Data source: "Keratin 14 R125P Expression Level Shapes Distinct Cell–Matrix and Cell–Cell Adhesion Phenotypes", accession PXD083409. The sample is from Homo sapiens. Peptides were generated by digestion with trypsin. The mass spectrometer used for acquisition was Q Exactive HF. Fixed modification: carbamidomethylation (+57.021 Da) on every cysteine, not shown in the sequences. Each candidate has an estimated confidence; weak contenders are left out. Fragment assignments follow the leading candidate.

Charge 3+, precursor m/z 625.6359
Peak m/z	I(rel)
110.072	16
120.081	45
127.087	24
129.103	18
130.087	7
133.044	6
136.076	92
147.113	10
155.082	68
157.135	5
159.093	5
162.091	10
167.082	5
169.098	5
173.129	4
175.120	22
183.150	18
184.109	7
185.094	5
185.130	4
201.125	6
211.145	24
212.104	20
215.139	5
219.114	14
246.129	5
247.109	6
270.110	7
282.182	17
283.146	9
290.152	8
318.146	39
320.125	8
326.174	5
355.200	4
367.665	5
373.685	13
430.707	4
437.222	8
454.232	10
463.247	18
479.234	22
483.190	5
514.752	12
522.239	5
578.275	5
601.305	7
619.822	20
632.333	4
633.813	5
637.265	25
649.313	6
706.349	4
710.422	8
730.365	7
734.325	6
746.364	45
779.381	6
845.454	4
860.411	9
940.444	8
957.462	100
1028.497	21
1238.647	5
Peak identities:
120.081,imm(F)
127.087,a2+
133.044,imm(C(cam))
136.076,imm(Y)
155.082,b2+
157.135,LA-CO internal
169.098,AP internal
175.120,y1+
183.150,PL-CO internal
184.109,PN-CO internal
185.130,LA internal
211.145,PL internal
212.104,PN internal
270.110,GDP internal
282.182,PLA internal
290.152,a3+
318.146,b3+
320.125,FGD internal
326.174,DPL internal
373.685,y6++
430.707,y7++
463.247,y3+
479.234,y8++
483.190,YFGD internal
514.752,y9++
522.239,b5+
578.275,y4+
619.822,y11++
637.265,b6+
649.313,y5+
734.325,b7+
746.364,y6+
779.381,y14++
860.411,y7+
940.444,y8-NH3+
957.462,y8+
1028.497,y9+
1238.647,y11+
Candidate: (+26)-AGYFGDPLAPNPADKCR, highly likely
PTMs: an acetaldehyde adduct on the N-terminus
Calculated mass: 1873.8781 Da
Precursor mass error: +4.1 ppm
Explained intensity: 80%
Bond coverage: 13 of 16
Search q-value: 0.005
From protein: Laminin subunit gamma-2 (LAMC2, Q13753)
Organism: Homo sapiens
Measured neutral mass: 1873.886 Da
Residues whose order the peaks leave open: A1-G2, F4-G5, K15-C16